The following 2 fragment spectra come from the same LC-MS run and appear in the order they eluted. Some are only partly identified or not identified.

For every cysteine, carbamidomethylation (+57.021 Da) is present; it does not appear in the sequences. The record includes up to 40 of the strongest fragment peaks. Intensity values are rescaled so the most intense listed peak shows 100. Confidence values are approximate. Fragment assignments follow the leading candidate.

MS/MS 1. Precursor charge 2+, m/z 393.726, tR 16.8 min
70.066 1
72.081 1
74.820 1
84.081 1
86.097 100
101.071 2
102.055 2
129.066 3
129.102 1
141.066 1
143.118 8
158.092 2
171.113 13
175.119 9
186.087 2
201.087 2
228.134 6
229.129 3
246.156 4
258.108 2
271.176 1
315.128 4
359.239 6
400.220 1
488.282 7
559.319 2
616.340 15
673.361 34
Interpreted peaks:
175.119 y1
246.156 y2
359.239 y3
488.282 y4
559.319 y5
616.340 y6
673.361 y7
171.113 b2
228.134 b3
158.092 y1-17
229.129 y2-17
143.118 a2
101.071 int GA-28
129.066 int GA
186.087 int GGA
201.087 int AE
258.108 int GAE
315.128 int GGAE
86.097 imm L/I
102.055 imm E
Peptide matches:
1) LGGAEIAR | firm, 99%
Modifications: none; Theoretical neutral mass: 785.4396 Da; Observed mass: 785.437 Da

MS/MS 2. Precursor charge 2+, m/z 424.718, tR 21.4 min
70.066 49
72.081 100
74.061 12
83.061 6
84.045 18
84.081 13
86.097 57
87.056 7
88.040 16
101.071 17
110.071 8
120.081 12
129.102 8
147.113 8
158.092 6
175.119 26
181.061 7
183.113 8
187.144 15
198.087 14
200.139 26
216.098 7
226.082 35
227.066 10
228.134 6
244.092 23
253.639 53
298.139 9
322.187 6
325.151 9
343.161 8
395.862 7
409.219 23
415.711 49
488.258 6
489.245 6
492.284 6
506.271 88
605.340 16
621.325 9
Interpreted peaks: -
Peptide matches: unassigned
Observed mass: 847.421 Da

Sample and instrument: Recorded for this sample: method: data-dependent acquisition. The proteins were cleaved with trypsin. The experiment used HCD for fragmentation.